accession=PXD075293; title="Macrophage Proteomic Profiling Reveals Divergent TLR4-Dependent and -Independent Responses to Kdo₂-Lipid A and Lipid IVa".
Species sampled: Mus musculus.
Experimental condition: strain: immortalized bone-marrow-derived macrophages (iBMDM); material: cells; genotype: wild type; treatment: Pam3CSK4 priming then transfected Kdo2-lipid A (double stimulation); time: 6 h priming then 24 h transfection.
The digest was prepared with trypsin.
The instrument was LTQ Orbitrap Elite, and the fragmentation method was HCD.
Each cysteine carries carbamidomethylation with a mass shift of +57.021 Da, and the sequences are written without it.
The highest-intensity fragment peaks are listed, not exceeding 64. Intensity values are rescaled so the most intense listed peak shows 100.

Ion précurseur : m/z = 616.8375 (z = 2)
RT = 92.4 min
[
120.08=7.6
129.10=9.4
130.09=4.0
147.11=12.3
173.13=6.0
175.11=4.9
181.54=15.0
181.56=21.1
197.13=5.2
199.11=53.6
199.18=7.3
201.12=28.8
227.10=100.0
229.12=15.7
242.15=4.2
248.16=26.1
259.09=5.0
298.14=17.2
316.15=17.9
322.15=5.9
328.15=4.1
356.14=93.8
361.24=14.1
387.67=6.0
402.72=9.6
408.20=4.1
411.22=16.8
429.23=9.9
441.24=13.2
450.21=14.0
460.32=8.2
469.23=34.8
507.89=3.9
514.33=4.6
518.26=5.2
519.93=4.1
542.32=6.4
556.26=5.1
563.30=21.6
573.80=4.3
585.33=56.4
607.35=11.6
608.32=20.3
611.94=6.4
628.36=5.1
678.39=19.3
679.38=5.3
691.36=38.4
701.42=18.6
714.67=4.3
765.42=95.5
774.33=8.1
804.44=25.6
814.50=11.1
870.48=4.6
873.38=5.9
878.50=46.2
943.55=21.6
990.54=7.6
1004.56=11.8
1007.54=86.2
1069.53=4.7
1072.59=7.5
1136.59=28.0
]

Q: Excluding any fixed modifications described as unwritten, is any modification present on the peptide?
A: Yes, the peptide has oxidation on M9.

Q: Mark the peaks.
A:
201.12	a_2
229.12	b_2
298.14	b_3-H2O
316.15	b_3
322.15	y_2
402.72	y_6++
411.22	b_4-H2O
429.23	b_4
450.21	y_3
542.32	b_5
563.30	y_4
608.32	precursor-NH3++
691.36	y_5
804.44	y_6
1004.56	y_8

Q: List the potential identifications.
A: DLSLLQIQM[Oxidation]R (confidence 99%)

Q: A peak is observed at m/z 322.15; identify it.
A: m/z 322.15 is y_2: the last 2 residues (MR), charge 1+.

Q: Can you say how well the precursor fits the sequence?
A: The deviation from the calculated m/z of 616.8370 is +0.8 ppm.

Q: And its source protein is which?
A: N-alpha-acetyltransferase 15, NatA auxiliary subunit (Naa15, Q80UM3), residues 119 to 128; it is shared, with other genes numbering 1.